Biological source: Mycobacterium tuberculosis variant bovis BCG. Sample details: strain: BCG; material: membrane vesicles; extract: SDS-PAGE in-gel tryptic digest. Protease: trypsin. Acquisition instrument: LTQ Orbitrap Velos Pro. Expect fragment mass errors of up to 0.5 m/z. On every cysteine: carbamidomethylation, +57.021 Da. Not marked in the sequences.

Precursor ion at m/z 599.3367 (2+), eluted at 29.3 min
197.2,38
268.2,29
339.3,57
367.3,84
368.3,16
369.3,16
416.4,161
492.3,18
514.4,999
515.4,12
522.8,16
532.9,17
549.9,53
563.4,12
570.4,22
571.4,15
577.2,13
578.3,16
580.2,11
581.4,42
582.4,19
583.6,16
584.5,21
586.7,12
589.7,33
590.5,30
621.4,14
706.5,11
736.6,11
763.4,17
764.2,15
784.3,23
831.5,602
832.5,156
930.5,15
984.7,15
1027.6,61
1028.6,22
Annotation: 514.4: y9^2; 831.5: y7; 416.4: y7^2; 832.5: y7 isotope; 367.3: b4; 1027.6: y9; 339.3: a4; 549.9: y10^2; 268.2: b3; 1028.6: y9 isotope; 492.3: y4; 368.3: b4 isotope
Top candidate: VAPVPLEIM(ox)GR (0.99)
Molecular formula: C53H92N14O15S
Calculated monoisotopic mass: 1196.6587 Da
Matched intensity: 82%
Taxon: Mycobacterium tuberculosis
Precursor neutral mass: 1196.659 Da
Residues the ladder does not order: P5-E7, I8-R11